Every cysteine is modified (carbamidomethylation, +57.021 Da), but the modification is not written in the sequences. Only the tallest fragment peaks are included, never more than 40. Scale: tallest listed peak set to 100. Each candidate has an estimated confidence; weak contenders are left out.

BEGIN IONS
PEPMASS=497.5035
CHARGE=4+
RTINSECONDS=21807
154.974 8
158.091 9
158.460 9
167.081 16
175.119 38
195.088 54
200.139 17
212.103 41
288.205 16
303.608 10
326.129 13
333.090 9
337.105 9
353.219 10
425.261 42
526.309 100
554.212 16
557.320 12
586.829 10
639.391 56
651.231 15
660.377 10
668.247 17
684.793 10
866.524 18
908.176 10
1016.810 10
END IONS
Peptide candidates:
1. GHMNNNPNLENLLTHIR	very high, 99%
Mods: none; Precursor error: -0.2 ppm; Bonds covered: 10 of 16; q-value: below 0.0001; Protein match: 60S acidic ribosomal protein P0 (TRIADDRAFT_63360, B3S429); Residues: 67-83
Peaks accounted for:
* 158.091 = y1-NH3
* 175.119 = y1
* 195.088 = b2
* 212.103 = internal NP
* 288.205 = y2
* 326.129 = b3
* 425.261 = y3
* 526.309 = y4
* 554.212 = b5
* 639.391 = y5
* 651.231 = b6-NH3
* 660.377 = y11++
* 668.247 = b6
* 866.524 = y7

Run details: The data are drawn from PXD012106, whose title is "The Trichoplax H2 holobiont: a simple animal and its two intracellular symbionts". The sample was taken from Trichoplax sp. H2. Sample conditions: material: whole animals. enzyme=trypsin. Instrument and fragmentation method: Q Exactive, HCD.